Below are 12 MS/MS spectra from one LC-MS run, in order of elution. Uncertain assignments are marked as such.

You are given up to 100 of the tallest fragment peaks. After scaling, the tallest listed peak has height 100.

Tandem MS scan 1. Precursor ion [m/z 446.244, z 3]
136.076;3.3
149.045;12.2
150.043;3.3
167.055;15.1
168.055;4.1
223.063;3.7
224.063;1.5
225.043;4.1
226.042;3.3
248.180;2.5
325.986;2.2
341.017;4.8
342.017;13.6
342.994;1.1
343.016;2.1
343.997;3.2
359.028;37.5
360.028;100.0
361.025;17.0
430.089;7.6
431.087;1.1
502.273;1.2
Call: [TMT6plex]-YNSLQQQAR (tentative)
Peak labels:
136.076: imm Y
502.273: y_4+

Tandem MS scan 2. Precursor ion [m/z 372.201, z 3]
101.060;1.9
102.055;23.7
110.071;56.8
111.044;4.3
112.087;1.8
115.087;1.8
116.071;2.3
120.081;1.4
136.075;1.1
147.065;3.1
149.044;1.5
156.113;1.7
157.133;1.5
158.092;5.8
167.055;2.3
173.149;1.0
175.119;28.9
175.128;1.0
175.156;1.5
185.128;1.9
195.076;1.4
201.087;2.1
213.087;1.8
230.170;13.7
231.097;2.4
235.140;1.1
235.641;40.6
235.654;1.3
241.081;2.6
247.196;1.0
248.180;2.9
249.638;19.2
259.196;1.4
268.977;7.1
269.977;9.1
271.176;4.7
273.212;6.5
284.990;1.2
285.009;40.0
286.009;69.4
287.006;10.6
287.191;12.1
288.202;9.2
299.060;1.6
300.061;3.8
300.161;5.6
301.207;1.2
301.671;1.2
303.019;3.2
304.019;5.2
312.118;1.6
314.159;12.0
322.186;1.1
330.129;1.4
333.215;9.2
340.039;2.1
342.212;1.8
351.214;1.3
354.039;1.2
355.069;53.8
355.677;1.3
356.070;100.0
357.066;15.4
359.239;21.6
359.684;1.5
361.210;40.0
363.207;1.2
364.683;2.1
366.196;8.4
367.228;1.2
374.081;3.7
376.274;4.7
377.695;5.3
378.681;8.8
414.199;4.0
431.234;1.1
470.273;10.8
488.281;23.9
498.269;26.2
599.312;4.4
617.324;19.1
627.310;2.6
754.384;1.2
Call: [TMT6plex]-MHEEALR (confident)
Peak labels:
110.071: imm H
235.641: y_4-H2O++
361.210: b_1+
175.119: y_1+
498.269: b_2+
488.281: y_4+
102.055: imm E
359.239: y_3+
249.638: b_2++
617.324: y_5+
230.170: tag ion
314.159: b_3++
470.273: a_2+
288.202: y_2+
333.215: a_1+
378.681: b_4++
366.196: prec-H2O+++
158.092: y_1-NH3+
300.161: y_5-H2O++
377.695: y_6++
271.176: y_2-NH3+
599.312: a_3+
414.199: b_5++
627.310: b_3+
201.087: internal EA
185.128: internal AL
342.212: y_3-NH3+
112.087: imm R-NH3
312.118: internal EEA-H2O
157.133: internal AL-CO
330.129: internal EEA
754.384: y_6+

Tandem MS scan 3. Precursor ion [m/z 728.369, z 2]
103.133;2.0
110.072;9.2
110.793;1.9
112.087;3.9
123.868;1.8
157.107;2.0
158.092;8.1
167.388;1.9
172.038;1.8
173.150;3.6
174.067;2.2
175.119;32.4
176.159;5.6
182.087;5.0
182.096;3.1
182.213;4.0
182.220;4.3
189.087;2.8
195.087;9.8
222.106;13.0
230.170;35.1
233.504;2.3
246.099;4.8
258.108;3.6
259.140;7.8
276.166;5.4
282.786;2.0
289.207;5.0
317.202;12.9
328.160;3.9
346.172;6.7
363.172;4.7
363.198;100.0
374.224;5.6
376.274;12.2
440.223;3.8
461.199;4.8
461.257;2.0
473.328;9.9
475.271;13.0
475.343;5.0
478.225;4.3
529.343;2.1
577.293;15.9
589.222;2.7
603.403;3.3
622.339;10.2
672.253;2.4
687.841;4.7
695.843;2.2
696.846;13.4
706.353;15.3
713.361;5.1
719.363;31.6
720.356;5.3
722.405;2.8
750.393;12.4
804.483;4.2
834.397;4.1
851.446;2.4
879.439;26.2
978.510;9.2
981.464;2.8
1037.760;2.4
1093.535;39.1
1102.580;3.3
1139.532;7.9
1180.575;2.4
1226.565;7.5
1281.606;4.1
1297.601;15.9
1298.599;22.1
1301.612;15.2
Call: [TMT6plex]-SGTFQEVDSTR (confident)
Peak labels:
363.198: y_3+
1093.535: b_8+
230.170: tag ion
175.119: y_1+
719.363: prec-H2O++
879.439: b_6+
577.293: y_5+
475.271: b_3+
317.202: b_1+
750.393: b_5+
622.339: b_4+
978.510: b_7+
158.092: y_1-NH3+
1139.532: y_10+
259.140: y_2-NH3+
346.172: y_3-NH3+
374.224: b_2+
276.166: y_2+
289.207: a_1+
461.199: y_4-NH3+
478.225: y_4+
1281.606: b_10+
834.397: y_7+
112.087: imm R-NH3
258.108: internal QE
189.087: internal ST
981.464: y_8+
722.405: a_5+
851.446: a_6+
1180.575: b_9+
157.107: y_1-H2O+

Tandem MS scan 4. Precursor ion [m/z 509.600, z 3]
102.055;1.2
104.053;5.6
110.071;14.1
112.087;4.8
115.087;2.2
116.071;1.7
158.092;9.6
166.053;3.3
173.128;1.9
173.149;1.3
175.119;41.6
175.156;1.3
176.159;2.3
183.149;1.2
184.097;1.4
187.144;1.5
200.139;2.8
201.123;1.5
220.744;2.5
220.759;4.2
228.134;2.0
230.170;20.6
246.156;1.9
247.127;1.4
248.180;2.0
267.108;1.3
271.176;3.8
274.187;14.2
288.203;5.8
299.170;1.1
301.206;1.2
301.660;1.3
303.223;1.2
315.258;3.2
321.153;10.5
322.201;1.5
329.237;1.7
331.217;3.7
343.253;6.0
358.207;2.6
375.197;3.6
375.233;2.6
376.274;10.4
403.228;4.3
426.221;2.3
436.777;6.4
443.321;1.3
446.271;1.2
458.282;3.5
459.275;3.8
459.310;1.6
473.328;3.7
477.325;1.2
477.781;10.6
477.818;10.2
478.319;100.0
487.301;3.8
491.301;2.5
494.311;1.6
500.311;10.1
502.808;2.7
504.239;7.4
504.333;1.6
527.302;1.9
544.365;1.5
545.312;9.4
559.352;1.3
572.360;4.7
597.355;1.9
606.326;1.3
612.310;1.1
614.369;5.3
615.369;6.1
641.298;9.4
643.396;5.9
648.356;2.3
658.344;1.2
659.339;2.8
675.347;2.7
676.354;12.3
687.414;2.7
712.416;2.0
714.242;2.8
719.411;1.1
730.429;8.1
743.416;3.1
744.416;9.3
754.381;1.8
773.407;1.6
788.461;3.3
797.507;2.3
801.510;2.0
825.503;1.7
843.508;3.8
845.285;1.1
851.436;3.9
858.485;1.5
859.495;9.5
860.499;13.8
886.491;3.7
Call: [TMT6plex]-VESMPLHEAER (confident)
Peak labels:
175.119: y_1+
230.170: tag ion
110.071: imm H
676.354: b_4+
321.153: y_5++
158.092: y_1-NH3+
641.298: y_5+
545.312: b_3+
504.239: y_4+
104.053: imm M
112.087: imm R-NH3
851.436: y_7+
886.491: b_6+
375.197: y_3+
458.282: b_2+
648.356: a_4+
426.221: y_7++
527.302: b_3-H2O+
754.381: y_6+
329.237: b_1+
773.407: b_5+
658.344: b_4-H2O+
102.055: imm E
Probable second peptide in the scan: [TMT6plex]-TQIASLR/2 at m/z 509.32, with y_2+ 288.203, y_3+ 375.233, y_4+ 446.271, b_2+ 459.275, y_5+ 559.352, b_3+ 572.360, b_4+ 643.396, y_6+ 687.414, b_5+ 730.429, b_6+ 843.508

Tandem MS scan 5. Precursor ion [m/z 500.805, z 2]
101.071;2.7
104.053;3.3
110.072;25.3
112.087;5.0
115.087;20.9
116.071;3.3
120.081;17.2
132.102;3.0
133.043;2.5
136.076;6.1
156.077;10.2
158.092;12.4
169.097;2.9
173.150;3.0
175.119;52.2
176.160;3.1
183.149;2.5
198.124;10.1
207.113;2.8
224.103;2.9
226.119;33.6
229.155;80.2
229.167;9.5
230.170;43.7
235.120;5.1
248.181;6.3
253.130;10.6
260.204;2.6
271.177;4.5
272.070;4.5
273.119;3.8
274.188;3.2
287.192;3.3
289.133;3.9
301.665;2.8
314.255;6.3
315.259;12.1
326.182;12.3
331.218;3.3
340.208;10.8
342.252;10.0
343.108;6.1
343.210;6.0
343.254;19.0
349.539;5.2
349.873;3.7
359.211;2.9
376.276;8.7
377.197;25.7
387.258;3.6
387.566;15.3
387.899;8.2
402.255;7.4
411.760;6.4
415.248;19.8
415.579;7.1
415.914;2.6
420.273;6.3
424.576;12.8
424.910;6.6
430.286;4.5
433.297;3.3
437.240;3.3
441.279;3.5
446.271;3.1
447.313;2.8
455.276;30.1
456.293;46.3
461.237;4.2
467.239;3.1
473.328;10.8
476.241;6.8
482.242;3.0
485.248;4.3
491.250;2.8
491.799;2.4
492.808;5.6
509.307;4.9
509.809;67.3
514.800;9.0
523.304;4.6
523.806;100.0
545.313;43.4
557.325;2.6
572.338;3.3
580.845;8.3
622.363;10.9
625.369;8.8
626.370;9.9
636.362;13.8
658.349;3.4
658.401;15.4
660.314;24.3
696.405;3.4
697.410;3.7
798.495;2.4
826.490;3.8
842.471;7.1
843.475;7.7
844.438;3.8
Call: [TMT6plex]-ISDLPAR (fairly confident)
Peak labels:
175.119: y_1+
456.293: y_4+
230.170: tag ion
545.313: b_3+
343.254: b_1+
658.401: b_4+
158.092: y_1-NH3+
326.182: y_3-NH3+
315.259: a_1+
343.210: y_3+
112.087: imm R-NH3
430.286: b_2+
826.490: b_6+
658.349: y_6+
798.495: a_6+
491.799: prec-H2O++

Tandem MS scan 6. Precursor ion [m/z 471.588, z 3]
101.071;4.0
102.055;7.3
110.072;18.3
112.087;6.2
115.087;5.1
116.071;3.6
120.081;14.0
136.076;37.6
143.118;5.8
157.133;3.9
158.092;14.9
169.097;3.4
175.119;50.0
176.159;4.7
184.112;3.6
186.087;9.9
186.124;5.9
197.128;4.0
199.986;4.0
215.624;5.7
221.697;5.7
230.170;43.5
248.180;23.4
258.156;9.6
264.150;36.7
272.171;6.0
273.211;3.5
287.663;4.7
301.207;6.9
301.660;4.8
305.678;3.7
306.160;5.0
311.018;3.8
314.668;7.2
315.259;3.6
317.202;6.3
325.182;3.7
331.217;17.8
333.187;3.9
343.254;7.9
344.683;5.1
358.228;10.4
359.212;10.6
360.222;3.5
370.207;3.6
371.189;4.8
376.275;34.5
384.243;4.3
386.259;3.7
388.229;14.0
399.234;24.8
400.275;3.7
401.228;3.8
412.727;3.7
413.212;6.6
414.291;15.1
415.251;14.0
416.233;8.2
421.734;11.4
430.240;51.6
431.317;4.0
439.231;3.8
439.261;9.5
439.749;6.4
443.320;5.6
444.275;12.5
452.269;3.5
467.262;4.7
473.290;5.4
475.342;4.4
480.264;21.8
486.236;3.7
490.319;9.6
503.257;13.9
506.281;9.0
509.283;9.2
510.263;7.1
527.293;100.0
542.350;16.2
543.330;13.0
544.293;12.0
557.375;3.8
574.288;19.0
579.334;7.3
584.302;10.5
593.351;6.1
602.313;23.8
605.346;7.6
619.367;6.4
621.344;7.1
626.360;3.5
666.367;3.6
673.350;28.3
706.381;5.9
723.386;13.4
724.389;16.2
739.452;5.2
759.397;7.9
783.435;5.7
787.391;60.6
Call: [TMT6plex]-EGWANVPPGTR (confident)
Peak labels:
527.293: y_5+
787.391: b_5+
430.240: y_4+
175.119: y_1+
230.170: tag ion
264.150: y_5++
673.350: b_4+
602.313: b_3+
331.217: a_1+
158.092: y_1-NH3+
359.212: b_1+
584.302: b_3-H2O+
186.087: internal AN
258.156: y_2-H2O+
509.283: y_5-H2O+
416.233: b_2+
759.397: a_5+
102.055: imm E
510.263: y_5-NH3+
413.212: y_4-NH3+
112.087: imm R-NH3
215.624: y_4++
197.128: internal VP
333.187: y_3+
626.360: y_6+

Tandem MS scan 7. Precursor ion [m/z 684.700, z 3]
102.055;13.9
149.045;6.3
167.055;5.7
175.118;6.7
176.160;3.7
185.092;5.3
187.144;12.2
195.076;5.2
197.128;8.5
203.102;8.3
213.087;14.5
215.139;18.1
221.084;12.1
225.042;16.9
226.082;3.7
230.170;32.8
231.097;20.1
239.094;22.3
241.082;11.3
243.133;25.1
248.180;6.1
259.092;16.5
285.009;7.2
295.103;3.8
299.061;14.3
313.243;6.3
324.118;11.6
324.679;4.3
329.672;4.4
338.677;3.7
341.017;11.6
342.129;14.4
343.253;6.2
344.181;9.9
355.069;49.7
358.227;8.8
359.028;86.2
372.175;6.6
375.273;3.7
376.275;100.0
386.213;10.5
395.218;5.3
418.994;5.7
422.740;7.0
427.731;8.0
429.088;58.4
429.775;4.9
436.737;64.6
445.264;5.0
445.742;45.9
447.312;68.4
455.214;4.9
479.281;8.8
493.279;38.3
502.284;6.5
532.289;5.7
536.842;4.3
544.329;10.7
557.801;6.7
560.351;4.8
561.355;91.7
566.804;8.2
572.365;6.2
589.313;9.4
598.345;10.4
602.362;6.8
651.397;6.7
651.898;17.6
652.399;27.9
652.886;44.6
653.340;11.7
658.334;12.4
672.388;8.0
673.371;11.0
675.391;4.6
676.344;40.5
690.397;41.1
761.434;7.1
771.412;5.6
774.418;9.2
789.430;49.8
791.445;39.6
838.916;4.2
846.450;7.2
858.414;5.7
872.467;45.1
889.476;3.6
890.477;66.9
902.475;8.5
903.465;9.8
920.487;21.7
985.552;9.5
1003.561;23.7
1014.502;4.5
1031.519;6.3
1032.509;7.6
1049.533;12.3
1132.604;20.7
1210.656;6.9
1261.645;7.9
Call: [TMT6plex]-QSSGSLTLEETENAK[TMT6plex] (confident)
Peak labels:
376.275: y_1+
561.355: y_3+
447.312: y_2+
890.477: b_7+
789.430: b_6+
872.467: b_7-H2O+
690.397: y_4+
676.344: b_5+
791.445: y_5+
230.170: tag ion
243.133: internal LE
1003.561: b_8+
920.487: y_6+
1132.604: b_9+
231.097: internal ET
215.139: internal LT
259.092: internal EE
213.087: internal ET-H2O
102.055: imm E
658.334: b_5-H2O+
1049.533: y_7+
187.144: internal LT-CO
241.082: internal EE-H2O
673.371: y_4-NH3+
544.329: y_3-NH3+
344.181: internal TLE
903.465: y_6-NH3+
985.552: b_8-H2O+
589.313: b_4+
774.418: y_5-NH3+
358.227: b_1+
902.475: y_6-H2O+
197.128: internal LT-H2O
203.102: internal ET-CO
672.388: y_4-H2O+
1261.645: b_10+
1032.509: y_7-NH3+
761.434: a_6+
372.175: internal LEE
1031.519: y_7-H2O+
532.289: b_3+
771.412: b_6-H2O+
445.264: b_2+

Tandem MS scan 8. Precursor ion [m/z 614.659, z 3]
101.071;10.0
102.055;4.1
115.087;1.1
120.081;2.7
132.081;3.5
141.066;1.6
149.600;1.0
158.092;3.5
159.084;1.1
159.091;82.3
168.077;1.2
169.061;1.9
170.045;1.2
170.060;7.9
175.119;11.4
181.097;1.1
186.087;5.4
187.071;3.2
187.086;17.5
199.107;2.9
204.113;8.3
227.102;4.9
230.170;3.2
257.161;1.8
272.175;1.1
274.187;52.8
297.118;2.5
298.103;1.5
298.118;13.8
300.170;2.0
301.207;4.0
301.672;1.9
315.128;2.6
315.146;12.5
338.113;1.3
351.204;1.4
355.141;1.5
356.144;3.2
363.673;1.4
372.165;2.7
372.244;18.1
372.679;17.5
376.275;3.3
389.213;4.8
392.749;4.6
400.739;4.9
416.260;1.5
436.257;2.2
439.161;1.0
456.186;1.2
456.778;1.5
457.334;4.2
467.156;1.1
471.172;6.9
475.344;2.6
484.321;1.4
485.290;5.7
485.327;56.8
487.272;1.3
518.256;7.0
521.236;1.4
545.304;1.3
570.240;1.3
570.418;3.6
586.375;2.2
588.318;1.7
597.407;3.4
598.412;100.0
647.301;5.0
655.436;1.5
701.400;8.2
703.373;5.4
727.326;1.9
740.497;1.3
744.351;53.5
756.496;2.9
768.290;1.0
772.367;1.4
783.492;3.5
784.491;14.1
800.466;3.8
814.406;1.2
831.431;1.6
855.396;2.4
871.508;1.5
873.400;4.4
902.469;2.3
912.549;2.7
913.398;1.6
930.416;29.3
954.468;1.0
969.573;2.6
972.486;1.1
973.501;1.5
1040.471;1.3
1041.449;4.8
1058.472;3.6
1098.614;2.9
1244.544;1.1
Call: [TMT6plex]-AAIIWQGEPEEDVR (confident)
Peak labels:
598.412: b_4+
159.091: imm W
485.327: b_3+
744.351: y_6+
274.187: y_2+
930.416: y_8+
372.244: b_2+
372.679: y_6++
784.491: b_5+
315.146: y_5-H2O++
175.119: y_1+
101.071: imm Q
518.256: y_4+
471.172: internal PEED
186.087: internal QG
647.301: y_5+
227.102: internal EP
389.213: y_3+
1041.449: y_9-NH3+
873.400: y_7+
457.334: a_3+
102.055: imm E
301.207: b_1+
1058.472: y_9+
570.418: a_4+
158.092: y_1-NH3+
356.144: internal EPE
230.170: tag ion
187.071: internal GE
1098.614: b_8+
756.496: a_5+
199.107: internal EP-CO
912.549: b_6+
372.165: internal WQG
315.128: internal QGE
969.573: b_7+
297.118: internal QGE-H2O
300.170: internal IW
169.061: internal GE-H2O
727.326: y_6-NH3+
257.161: y_2-NH3+
363.673: y_6-H2O++
570.240: internal PEEDV
1040.471: y_9-H2O+
1244.544: y_10+
272.175: internal IW-CO

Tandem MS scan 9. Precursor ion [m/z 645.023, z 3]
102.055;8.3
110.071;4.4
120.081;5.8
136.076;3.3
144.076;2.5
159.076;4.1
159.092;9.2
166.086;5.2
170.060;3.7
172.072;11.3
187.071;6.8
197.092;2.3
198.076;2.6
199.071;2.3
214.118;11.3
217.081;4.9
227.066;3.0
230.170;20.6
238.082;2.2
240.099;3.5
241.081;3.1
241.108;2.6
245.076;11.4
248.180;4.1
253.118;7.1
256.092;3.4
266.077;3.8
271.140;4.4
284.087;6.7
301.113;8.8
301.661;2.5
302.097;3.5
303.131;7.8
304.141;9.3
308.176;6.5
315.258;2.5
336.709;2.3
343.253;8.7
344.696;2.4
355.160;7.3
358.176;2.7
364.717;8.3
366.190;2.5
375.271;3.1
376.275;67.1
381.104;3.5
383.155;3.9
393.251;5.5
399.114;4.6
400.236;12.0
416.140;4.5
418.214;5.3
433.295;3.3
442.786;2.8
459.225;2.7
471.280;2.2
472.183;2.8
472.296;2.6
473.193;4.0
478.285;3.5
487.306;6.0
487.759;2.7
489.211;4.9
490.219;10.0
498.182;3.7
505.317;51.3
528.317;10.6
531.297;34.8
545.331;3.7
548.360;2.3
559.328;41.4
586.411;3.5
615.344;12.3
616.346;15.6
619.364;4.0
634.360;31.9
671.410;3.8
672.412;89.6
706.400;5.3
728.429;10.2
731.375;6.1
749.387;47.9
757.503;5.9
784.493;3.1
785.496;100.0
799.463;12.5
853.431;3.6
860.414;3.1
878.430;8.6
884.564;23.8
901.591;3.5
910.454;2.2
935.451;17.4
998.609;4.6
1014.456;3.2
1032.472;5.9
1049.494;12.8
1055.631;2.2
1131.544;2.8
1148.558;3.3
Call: [TMT6plex]-ITDLIVNGEDEEK[TMT6plex] (confident)
Peak labels:
785.496: b_5+
672.412: b_4+
376.275: y_1+
505.317: y_2+
749.387: y_4+
559.328: b_3+
634.360: y_3+
884.564: b_6+
230.170: tag ion
935.451: y_6+
616.346: y_3-H2O+
1049.494: y_7+
245.076: internal ED
214.118: internal VN
172.072: internal NG
301.113: internal NGE
343.253: b_1+
878.430: y_5+
102.055: imm E
187.071: internal GE
284.087: internal GED-H2O
731.375: y_4-H2O+
487.306: y_2-H2O+
757.503: a_5+
1032.472: y_7-NH3+
217.081: internal TD
998.609: b_7+
416.140: internal NGED
271.140: internal VNG
159.076: internal GE-CO
302.097: internal GED
1148.558: y_8+
860.414: y_5-H2O+
227.066: internal ED-H2O
1131.544: y_8-NH3+
459.225: y_6-H2O++
315.258: a_1+
144.076: internal NG-CO
366.190: y_4-H2O++
199.071: internal TD-H2O
1055.631: b_8+
Probable second peptide in the scan: [TMT6plex]-LEFSM[Oxidation]GQSF/2 at m/z 645.82, with y_1+ 166.086, y_2+ 253.118, b_2+ 472.296, b_3+ 619.364, b_4+ 706.400, b_5+ 853.431, b_6+ 910.454

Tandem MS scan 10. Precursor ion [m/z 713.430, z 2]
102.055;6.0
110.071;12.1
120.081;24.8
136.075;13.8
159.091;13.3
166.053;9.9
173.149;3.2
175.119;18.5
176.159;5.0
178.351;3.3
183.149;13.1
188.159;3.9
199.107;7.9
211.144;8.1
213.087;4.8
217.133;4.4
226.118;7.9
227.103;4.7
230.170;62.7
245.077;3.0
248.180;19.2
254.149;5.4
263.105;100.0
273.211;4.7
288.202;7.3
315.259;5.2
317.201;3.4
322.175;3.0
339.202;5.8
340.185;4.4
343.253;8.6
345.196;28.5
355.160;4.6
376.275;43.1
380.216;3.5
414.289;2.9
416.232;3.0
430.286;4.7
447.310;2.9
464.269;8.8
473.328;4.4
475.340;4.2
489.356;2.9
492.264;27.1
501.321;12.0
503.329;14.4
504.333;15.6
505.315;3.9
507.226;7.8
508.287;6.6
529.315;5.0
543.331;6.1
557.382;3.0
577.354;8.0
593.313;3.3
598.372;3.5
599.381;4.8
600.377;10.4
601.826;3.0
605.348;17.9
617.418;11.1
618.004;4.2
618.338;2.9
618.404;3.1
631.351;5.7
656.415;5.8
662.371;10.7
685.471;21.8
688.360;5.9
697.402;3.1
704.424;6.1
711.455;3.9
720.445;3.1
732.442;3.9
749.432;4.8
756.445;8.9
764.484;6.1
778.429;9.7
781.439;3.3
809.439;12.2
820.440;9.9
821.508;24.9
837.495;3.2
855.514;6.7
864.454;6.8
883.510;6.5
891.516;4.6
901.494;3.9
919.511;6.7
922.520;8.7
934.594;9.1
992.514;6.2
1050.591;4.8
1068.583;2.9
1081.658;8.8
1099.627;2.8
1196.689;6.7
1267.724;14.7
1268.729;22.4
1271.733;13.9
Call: [TMT6plex]-DFIGFLQK[TMT6plex] (confident)
Peak labels:
230.170: tag ion
376.275: y_1+
345.196: b_1+
492.264: b_2+
821.508: y_5+
120.081: imm F
605.348: b_3+
504.333: y_2+
809.439: b_5+
617.418: y_3+
662.371: b_4+
934.594: y_6+
1081.658: y_7+
464.269: a_2+
922.520: b_6+
577.354: a_3+
764.484: y_4+
704.424: prec-H2O++
317.201: a_1+
781.439: a_5+

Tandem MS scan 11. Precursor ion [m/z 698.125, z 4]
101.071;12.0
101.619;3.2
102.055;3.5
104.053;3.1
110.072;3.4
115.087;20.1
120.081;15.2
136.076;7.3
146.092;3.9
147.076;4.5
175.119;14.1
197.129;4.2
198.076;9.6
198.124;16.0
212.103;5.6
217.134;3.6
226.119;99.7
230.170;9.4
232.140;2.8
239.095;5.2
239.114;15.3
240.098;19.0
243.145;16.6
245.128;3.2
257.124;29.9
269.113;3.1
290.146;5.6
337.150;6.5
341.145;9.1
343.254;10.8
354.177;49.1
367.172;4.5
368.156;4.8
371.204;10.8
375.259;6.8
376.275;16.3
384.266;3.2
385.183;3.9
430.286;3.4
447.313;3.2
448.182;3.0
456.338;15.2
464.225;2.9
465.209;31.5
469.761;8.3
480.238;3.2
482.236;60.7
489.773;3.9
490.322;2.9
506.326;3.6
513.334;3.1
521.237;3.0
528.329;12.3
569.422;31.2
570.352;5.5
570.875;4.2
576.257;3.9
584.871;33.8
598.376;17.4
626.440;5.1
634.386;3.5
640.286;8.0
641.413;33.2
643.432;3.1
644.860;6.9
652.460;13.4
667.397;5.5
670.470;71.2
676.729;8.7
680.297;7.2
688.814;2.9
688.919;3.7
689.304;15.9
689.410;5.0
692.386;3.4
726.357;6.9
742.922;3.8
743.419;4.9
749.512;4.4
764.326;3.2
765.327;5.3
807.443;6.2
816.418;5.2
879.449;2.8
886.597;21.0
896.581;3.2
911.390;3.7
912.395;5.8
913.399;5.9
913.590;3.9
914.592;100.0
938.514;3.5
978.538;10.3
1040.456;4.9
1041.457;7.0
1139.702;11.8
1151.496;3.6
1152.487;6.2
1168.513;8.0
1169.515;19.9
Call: [TMT6plex]-SLPAPNEVLAVDTGSMPELHDLVR (tentative)
Peak labels:
598.376: b_4+
175.119: y_1+
978.538: y_8+
230.170: tag ion
726.357: y_13-H2O++
489.773: y_8++
102.055: imm E
938.514: b_7+
110.072: imm H
430.286: b_2+
104.053: imm M

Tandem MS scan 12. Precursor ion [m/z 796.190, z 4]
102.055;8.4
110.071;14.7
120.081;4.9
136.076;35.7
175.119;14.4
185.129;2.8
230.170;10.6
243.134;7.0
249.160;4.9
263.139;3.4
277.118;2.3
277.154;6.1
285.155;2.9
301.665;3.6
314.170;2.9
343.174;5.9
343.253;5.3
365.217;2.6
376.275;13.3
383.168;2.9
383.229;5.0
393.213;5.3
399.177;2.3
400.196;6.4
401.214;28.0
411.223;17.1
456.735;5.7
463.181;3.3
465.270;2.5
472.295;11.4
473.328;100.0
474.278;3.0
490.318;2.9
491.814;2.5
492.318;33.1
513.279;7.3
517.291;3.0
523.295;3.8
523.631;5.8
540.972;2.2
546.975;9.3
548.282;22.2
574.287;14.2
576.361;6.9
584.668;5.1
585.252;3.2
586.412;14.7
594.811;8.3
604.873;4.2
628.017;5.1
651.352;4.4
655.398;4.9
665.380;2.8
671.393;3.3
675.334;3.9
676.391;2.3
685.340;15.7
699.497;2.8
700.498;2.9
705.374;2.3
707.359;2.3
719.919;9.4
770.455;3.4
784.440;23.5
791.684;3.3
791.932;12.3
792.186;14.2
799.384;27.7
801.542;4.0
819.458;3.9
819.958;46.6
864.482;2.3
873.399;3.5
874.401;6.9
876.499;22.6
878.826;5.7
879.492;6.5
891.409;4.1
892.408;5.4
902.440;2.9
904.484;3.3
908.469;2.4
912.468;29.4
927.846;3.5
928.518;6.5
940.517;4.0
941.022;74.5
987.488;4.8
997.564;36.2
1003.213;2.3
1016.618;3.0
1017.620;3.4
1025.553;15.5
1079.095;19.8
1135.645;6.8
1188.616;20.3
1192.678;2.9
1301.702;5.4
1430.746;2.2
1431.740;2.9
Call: [TMT6plex]-IEPGK[TMT6plex]PAGTEEALEIYILNHFPER (confident)
Peak labels:
941.022: b_14++
819.958: b_12++
997.564: b_15++
136.076: imm Y
492.318: b_5++
912.468: y_7+
401.214: y_3+
799.384: y_6+
784.440: b_11++
876.499: b_13++
548.282: y_4+
1188.616: y_9+
1079.095: b_16++
685.340: y_5+
1025.553: y_8+
110.071: imm H
175.119: y_1+
792.186: prec-NH3++++ isotope
791.932: prec-NH3++++
472.295: b_2+
230.170: tag ion
719.919: b_10++
102.055: imm E
594.811: y_9++
513.279: y_8++
243.134: internal LE
576.361: b_7++
1135.645: b_17++
400.196: y_6++
277.154: internal IY
343.174: y_5++
878.826: b_20+++
456.735: y_7++
1301.702: y_10+
343.253: b_1+
120.081: imm F
655.398: b_9++
249.160: internal IY-CO
651.352: y_10++
604.873: b_8++
927.846: b_21+++
791.684: prec-H2O++++
585.252: internal PAGTEE
1431.740: y_11+ isotope
314.170: internal EAL
185.129: internal AL
707.359: y_11-NH3++
1003.213: b_23+++
399.177: internal NHF
1430.746: y_11+

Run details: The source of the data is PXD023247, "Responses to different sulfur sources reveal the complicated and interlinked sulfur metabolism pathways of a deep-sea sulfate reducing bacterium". organism=Oceanidesulfovibrio marinus. The sample: run type: fraction series; strain: CS1; material: cells. The proteins underwent trypsin digestion. Acquired on Q Exactive Plus with HCD.